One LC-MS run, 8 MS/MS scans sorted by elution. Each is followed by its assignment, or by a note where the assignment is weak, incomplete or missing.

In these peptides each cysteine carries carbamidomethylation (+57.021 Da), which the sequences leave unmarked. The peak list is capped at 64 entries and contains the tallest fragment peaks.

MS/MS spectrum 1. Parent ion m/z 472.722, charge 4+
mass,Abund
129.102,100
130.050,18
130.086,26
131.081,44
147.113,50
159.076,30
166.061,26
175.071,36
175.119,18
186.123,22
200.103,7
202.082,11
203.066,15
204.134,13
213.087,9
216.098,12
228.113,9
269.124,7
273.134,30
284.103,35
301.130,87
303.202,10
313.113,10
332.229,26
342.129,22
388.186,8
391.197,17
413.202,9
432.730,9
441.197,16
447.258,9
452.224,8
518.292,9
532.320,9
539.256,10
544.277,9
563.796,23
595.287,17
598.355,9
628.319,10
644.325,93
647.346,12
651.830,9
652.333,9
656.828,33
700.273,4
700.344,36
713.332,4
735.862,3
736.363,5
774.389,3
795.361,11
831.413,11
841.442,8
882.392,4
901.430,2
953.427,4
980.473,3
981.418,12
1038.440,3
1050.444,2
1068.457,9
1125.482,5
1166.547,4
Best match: DSQSASGEERPPEADGKK
Est. probability: 99%
Order taken from the database: D1-S2, Q3-S4, E9-R10, P11-E13, G16-K17
What each peak is: 129.102 [y1-H2O], 130.086 [y1-NH3], 147.113 [y1], 175.071 [a2], 203.066 [b2], 216.098 [internal-ASG], 313.113 [b3-H2O], 332.229 [y3], 447.258 [y4], 518.292 [y5], 563.796 [y10++], 628.319 [y11++], 656.828 [y12++], 700.344 [y13++], 735.862 [y14++], 736.363 [y14++ iso1], 841.442 [y8]

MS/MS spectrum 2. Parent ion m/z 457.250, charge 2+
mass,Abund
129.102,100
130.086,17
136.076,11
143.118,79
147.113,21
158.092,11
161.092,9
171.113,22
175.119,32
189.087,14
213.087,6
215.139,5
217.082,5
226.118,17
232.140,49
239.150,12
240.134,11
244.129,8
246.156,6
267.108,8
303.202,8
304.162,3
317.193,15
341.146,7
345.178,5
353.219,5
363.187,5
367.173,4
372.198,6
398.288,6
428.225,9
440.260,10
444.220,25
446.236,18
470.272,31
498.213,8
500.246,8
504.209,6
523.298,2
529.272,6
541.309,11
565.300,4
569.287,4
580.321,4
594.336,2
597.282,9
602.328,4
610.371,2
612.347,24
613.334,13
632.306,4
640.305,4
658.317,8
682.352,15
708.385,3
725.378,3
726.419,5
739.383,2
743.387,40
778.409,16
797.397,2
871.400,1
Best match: AVMATHGVK
Est. probability: 99%
Order taken from the database: A1-V2, G7-V8
What each peak is: 129.102 [y1-H2O], 130.086 [y1-NH3], 143.118 [a2], 147.113 [y1], 171.113 [b2], 303.202 [y3], 367.173 [internal-ATHG], 372.198 [y7++], 440.260 [y4], 523.298 [y5-H2O], 541.309 [y5], 594.336 [y6-H2O], 612.347 [y6], 725.378 [y7-H2O], 743.387 [y7]
Looks chimeric with: STILHESK [z=2] - 189.087 [b2], 363.187 [y3], 500.246 [y4], 613.334 [y5], 726.419 [y6]

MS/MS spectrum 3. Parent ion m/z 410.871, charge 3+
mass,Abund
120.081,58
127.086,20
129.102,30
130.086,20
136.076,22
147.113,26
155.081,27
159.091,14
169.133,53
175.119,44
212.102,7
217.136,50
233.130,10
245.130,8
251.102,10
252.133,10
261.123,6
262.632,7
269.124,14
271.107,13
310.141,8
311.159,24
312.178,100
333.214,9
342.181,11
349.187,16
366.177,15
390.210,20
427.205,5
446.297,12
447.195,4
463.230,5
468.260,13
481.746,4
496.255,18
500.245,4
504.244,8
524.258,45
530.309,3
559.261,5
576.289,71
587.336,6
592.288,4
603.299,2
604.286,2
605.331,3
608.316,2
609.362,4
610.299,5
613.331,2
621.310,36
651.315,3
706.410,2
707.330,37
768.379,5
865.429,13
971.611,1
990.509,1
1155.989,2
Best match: GGPGPPFPPDHR
Est. probability: 99%
Order taken from the database: G1-P3
What each peak is: 120.081 [imm. F], 127.086 [internal-GP-CO], 155.081 [internal-GP], 175.119 [y1], 212.102 [b3], 245.130 [internal-PF], 252.133 [internal-PGP], 262.632 [y4++], 269.124 [b4], 310.141 [internal-PPD], 311.159 [y5++], 312.178 [y2], 342.181 [internal-PPF], 349.187 [internal-PGPP], 366.177 [b5], 427.205 [y3], 463.230 [b6], 481.746 [y8++], 496.255 [internal-PGPPF], 524.258 [y4], 592.288 [b7-H2O], 603.299 [y5-H2O], 604.286 [y5-NH3], 610.299 [b7], 621.310 [y5], 651.315 [internal-PPFPPD], 768.379 [y6], 865.429 [y7]

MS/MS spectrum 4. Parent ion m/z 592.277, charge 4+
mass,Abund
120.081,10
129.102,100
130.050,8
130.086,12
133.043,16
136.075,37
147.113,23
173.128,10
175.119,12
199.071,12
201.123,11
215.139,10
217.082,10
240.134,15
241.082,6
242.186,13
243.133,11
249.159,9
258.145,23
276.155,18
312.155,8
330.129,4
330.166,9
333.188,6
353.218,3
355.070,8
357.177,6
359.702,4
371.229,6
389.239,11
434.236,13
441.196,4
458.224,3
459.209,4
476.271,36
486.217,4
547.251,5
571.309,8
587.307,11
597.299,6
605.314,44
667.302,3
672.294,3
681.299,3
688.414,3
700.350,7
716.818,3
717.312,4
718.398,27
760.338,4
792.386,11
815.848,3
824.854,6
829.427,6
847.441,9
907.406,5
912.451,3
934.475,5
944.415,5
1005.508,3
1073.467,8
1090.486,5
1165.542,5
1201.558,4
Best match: IKEAEEEDEKCASELESLEK
Est. probability: 99%
Order taken from the database: I1-K2, A4-E5, E7-D8
What each peak is: 129.102 [y1-H2O], 130.086 [y1-NH3], 133.043 [imm. C(cam)], 147.113 [y1], 173.128 [internal-SL-CO], 199.071 [internal-SE-H2O], 201.123 [internal-SL], 215.139 [internal-EL-CO], 217.082 [internal-SE], 242.186 [b2], 243.133 [internal-EL], 258.145 [y2-H2O], 276.155 [y2], 312.155 [internal-SEL-H2O], 330.129 [internal-EAE], 330.166 [internal-SEL], 353.218 [b3-H2O], 359.702 [y6++], 371.229 [b3], 389.239 [y3], 458.224 [internal-KEAE], 459.209 [internal-SELE], 476.271 [y4], 571.309 [b5], 587.307 [y5-H2O], 605.314 [y5], 672.294 [b11-H2O++], 681.299 [b11++], 700.350 [b6], 716.818 [b12++], 718.398 [y6], 760.338 [b13++], 815.848 [b14-H2O++], 824.854 [b14++], 829.427 [y7-H2O], 847.441 [y7], 934.475 [y8], 944.415 [b8], 1005.508 [y9], 1073.467 [b9], 1165.542 [y10], 1201.558 [b10]

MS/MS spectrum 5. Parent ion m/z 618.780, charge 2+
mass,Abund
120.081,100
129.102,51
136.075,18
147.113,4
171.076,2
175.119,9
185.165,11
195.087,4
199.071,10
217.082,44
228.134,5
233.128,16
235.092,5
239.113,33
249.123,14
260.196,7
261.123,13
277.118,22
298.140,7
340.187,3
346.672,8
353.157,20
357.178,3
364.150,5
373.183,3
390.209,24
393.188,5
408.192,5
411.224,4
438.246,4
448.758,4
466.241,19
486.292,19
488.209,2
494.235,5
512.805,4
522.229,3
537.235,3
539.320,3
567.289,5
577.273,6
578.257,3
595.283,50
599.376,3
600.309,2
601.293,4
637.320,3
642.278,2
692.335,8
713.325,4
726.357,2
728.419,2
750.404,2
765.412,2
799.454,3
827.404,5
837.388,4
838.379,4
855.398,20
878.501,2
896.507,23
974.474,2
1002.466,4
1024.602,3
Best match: not identified
Seems to contain ions of: IVKPAEIPELK [z=2] - 147.113 [y1], 260.196 [y2], 486.292 [y4], 599.376 [y5], 728.419 [y6], 799.454 [y7], 896.507 [y8], 1024.602 [y9]

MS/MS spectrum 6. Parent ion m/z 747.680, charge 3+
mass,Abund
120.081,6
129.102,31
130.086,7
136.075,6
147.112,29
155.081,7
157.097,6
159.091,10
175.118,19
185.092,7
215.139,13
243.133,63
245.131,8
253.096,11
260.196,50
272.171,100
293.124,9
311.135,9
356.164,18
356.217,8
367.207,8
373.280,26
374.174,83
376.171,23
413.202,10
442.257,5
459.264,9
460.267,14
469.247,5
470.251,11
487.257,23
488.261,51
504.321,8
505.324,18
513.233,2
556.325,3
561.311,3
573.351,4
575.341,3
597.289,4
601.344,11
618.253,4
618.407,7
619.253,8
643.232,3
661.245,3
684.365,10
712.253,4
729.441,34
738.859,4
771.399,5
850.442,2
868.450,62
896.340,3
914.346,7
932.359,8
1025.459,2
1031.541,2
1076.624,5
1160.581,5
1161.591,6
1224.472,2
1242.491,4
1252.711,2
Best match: ADGGTGDSSPSPGSSLPSPLSDPR
Est. probability: 90%
Order taken from the database: A1-S8, S9-S11, P12-L16, P19-D22
What each peak is: 175.118 [y1], 272.171 [y2], 413.202 [internal-PLSD], 513.233 [internal-PSPGSS], 597.289 [internal-PSPLSD], 643.232 [b8-H2O], 661.245 [b8], 684.365 [y6], 771.399 [y7], 850.442 [y8-H2O], 868.450 [y8], 914.346 [b11-H2O], 932.359 [b11], 1242.491 [b15-H2O]

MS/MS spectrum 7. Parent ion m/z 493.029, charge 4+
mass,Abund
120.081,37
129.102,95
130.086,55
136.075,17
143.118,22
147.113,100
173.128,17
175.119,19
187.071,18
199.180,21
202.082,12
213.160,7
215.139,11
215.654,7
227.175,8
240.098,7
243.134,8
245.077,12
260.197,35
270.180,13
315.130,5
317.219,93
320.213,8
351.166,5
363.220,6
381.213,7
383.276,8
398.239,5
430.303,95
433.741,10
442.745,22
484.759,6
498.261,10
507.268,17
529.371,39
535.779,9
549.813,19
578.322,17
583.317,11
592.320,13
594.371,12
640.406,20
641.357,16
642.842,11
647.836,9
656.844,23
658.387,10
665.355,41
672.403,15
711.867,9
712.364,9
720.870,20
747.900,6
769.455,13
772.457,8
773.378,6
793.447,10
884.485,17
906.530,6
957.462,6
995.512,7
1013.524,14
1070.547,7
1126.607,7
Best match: LLREEKDELGEQVLGLK
Est. probability: 99%
Order taken from the database: none
What each peak is: 129.102 [y1-H2O], 130.086 [y1-NH3], 147.113 [y1], 187.071 [internal-GE], 199.180 [a2], 213.160 [internal-VL], 215.139 [internal-EL-CO], 215.654 [y4++], 227.175 [b2], 243.134 [internal-EL], 245.077 [internal-DE], 260.197 [y2], 270.180 [internal-VLG], 315.130 [internal-GEQ], 317.219 [y3], 383.276 [b3], 398.239 [internal-QVLG], 430.303 [y4], 433.741 [b7-H2O++], 442.745 [b7++], 498.261 [b8-H2O++], 507.268 [b8++], 529.371 [y5], 583.317 [b10-H2O++], 592.320 [b10++], 640.406 [y6-NH3], 641.357 [b5], 647.836 [b11-H2O++], 656.844 [b11++], 711.867 [b12-H2O++], 712.364 [b12-H2O++ iso1], 720.870 [b12++], 769.455 [b6], 884.485 [b7], 995.512 [b8-H2O], 1013.524 [b8], 1126.607 [b9]

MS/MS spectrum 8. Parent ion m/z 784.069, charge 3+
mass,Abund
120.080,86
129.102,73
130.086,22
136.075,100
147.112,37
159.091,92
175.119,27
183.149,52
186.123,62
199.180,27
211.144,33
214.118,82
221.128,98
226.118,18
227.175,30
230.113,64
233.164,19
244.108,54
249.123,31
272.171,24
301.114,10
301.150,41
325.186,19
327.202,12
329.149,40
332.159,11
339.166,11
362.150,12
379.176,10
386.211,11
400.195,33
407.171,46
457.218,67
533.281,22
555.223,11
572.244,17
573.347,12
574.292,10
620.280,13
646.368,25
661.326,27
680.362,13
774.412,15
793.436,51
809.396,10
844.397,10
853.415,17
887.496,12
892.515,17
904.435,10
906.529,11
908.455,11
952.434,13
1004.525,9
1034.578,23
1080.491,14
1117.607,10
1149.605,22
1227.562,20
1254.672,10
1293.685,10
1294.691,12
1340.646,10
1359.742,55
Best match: TQAVLDQSDVYTHVLSAFVEK
Est. probability: 90%
Order taken from the database: T1-Q2, V4-V10, Y11-H13, S16-E20
What each peak is: 120.080 [imm. F], 129.102 [y1-H2O], 130.086 [y1-NH3], 136.075 [imm. Y], 147.112 [y1], 230.113 [b2], 301.150 [b3], 680.362 [y6], 793.436 [y7], 853.415 [y15-NH3++], 892.515 [y8], 1293.685 [y11], 1294.691 [y11 iso1]

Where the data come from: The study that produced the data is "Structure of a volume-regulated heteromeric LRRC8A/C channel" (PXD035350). The study covers Homo sapiens and Mus musculus. Digestion was done with trypsin. The mass spectrometer used for acquisition was Orbitrap Exploris 480.